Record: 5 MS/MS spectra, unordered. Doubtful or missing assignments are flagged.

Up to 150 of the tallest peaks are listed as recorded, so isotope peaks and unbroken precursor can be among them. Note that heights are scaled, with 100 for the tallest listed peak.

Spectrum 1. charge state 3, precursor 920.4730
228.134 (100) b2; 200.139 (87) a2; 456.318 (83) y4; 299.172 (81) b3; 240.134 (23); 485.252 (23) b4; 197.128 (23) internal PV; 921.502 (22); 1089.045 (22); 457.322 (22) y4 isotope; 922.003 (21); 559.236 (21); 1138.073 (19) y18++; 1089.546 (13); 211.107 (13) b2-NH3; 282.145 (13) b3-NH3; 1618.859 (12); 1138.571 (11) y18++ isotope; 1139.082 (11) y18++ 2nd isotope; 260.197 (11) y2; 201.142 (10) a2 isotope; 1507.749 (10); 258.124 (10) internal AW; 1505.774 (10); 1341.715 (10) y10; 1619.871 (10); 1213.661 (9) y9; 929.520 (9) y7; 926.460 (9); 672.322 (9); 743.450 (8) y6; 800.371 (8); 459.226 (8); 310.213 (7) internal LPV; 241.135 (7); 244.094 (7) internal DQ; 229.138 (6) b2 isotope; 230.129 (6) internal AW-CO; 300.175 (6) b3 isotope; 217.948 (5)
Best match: NLAWVDSDQLLYQHFWC[+71.0371]LPVIK
How sure: 0.40

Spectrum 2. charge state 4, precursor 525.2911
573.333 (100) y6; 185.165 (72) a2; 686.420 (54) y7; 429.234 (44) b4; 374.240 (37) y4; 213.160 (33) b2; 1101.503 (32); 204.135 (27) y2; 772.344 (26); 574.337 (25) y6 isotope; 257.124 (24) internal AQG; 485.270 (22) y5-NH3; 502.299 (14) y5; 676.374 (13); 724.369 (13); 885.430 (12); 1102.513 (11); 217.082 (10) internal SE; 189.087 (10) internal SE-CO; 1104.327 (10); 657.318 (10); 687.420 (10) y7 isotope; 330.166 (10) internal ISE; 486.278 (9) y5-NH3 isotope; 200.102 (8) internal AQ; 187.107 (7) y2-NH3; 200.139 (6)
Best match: VISELN[+0.9840]GKNIEDVIAQGIGK
How sure: 0.75
Other contenders: VISELNGKN[+0.9840]IEDVIAQGIGK (0.15)

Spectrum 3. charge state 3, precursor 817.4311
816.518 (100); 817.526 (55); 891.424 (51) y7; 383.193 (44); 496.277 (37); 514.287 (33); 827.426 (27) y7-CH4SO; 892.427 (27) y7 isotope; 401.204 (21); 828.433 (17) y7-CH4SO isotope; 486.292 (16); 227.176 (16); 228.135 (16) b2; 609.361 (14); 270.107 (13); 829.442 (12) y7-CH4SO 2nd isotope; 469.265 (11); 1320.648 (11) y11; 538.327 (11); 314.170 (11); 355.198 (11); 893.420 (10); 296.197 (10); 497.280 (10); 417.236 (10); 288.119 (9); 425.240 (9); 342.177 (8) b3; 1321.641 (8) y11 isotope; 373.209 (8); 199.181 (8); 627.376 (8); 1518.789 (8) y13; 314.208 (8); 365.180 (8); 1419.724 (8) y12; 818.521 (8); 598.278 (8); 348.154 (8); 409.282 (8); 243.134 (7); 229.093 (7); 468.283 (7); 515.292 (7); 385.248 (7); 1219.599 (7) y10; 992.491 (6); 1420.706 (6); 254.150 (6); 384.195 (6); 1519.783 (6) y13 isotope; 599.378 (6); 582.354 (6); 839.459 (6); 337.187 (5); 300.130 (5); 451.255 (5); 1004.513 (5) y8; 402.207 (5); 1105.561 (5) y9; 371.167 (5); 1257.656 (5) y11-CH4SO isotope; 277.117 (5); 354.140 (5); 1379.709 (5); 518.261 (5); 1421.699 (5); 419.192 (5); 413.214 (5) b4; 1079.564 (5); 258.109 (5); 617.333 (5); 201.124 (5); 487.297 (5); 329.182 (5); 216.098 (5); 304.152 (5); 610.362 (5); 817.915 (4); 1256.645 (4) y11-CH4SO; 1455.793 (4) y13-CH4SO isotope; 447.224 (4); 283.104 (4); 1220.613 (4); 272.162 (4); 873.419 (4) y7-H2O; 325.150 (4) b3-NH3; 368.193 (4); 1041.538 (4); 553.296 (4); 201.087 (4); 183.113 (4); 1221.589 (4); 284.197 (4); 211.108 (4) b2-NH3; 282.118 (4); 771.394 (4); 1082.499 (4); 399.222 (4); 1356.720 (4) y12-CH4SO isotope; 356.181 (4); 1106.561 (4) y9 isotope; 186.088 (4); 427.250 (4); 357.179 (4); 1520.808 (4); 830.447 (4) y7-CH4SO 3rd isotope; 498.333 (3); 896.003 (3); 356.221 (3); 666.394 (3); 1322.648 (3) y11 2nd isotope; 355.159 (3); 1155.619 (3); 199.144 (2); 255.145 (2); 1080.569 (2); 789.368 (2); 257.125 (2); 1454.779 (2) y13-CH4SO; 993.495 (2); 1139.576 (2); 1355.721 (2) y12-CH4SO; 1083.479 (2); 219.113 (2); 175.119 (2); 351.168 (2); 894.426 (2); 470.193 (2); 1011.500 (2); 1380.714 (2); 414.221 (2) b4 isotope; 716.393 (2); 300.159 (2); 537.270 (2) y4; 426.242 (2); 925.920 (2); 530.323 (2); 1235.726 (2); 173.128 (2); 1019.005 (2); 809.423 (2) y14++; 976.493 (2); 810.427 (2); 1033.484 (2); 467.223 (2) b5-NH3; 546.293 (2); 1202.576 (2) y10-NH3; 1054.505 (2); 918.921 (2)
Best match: INNAAFEAVVVTNTIPQEDKM[+15.9949]K selected as M+2
How sure: 0.90
Modified residues: oxidation on M21
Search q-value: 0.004

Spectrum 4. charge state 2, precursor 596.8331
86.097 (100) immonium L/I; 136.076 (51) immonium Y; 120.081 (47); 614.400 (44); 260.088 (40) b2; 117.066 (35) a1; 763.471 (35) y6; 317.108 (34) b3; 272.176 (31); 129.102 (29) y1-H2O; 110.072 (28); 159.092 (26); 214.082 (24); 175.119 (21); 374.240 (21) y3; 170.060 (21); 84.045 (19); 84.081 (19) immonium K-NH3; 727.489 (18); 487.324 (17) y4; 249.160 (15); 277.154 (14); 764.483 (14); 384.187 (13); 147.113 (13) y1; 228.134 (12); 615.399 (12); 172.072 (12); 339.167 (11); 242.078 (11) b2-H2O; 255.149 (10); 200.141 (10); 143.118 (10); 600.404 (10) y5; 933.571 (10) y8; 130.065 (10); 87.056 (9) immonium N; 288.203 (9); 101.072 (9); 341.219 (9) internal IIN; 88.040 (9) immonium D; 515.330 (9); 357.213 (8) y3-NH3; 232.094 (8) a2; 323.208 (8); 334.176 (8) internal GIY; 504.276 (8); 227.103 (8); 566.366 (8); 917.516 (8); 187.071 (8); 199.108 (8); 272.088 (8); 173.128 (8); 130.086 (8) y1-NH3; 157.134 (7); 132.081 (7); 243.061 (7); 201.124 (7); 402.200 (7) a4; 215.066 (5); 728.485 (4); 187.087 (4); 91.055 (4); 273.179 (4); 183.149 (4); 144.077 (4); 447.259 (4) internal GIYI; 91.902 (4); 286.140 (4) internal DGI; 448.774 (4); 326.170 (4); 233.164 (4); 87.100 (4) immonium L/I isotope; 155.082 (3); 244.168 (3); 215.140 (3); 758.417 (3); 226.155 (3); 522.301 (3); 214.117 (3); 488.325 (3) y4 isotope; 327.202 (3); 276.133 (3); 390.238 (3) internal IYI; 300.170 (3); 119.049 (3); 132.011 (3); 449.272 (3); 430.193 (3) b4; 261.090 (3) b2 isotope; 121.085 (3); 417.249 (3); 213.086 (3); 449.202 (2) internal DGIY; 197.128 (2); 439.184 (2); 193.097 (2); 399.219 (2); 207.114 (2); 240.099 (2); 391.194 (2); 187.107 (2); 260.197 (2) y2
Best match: [+57.0215]-SDGIYIINLK
How sure: 0.45
Other contenders: SD[+57.0215]GIYIINLK (0.25)

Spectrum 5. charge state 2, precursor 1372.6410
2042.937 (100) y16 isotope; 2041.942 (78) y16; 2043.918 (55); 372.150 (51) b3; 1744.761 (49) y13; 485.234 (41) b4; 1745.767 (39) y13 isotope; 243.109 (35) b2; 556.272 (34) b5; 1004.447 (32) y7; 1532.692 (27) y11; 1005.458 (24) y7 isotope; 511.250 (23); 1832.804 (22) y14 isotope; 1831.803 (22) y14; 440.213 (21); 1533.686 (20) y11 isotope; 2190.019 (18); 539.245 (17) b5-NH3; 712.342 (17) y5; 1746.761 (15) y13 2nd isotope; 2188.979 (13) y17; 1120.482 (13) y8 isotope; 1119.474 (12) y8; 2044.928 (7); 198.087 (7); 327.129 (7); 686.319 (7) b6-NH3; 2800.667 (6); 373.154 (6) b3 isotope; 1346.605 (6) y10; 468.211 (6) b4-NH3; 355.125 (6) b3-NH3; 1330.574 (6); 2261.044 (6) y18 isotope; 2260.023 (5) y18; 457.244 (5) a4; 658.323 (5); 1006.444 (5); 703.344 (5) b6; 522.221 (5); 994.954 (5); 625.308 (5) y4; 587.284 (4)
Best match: [+57.0215]-GQELAFPLSPDWQVDYESYTWR
How sure: 0.70

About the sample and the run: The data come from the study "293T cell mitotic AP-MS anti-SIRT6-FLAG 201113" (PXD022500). The sample was prepared from Homo sapiens. The study asks how SIRT6 and the anaphase-promoting complex (APC/C) regulate each other during mitosis. HEK293T cells stably expressing FLAG-tagged SIRT6 or an empty vector were arrested in mitosis with paclitaxel, and anti-FLAG immunoprecipitates were analysed by affinity purification mass spectrometry to find SIRT6 interaction partners. Experimental condition: strain: HEK293T; material: cells; treatment: paclitaxel (mitotic arrest); time: mitosis; medium: DMEM with 10% fetal bovine serum; extract: anti-FLAG immunoprecipitation, in-gel digest. The proteins had been digested by trypsin. MS/MS on Q Exactive HF, fragmentation by HCD.